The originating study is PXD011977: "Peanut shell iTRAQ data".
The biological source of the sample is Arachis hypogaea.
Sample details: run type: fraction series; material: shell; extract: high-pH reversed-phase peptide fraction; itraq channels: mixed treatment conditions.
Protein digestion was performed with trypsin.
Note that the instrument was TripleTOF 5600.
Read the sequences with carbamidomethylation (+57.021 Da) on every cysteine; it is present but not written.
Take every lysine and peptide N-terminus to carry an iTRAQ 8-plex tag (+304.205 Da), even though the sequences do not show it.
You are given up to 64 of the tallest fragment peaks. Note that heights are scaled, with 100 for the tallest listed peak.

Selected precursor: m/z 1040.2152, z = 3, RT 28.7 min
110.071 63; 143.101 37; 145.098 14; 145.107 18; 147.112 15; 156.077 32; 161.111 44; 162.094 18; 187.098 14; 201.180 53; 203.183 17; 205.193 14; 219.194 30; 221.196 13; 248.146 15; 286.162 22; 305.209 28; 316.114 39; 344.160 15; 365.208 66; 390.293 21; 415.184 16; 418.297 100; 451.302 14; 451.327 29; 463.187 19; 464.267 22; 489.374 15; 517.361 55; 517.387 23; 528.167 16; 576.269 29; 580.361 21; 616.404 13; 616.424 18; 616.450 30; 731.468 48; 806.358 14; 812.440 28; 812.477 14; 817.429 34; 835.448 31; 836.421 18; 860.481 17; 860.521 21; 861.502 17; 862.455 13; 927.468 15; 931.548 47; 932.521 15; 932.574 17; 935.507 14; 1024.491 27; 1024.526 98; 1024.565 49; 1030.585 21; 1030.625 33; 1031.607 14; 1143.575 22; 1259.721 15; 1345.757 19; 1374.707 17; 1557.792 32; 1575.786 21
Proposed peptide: LVVDEAVNDDNSVVALHPDTMEK
Certainty: 0.99
Lower-ranked matches: none close
Modified residues: only the fixed ones | Calculated monoisotopic mass: 3117.6114 Da | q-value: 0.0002 | Measured neutral mass: 3117.624 Da | Residues the ladder does not order: E5-A6, N8-D10, N11-S12, V13-H17, T20-M21
Peak identities:
mz,ion
451.33,y1
580.36,y2
812.44,y4
927.47,y5
1024.53,y6
418.30,b1
517.36,b2
616.42,b3
731.47,b4
931.55,b6
1030.63,b7
1374.71,b10
1575.79,b12
1143.58,y7-H2O
1557.79,b12-H2O
489.37,a2
316.11,internal-DEA
415.18,internal-VDEA
110.07,H immonium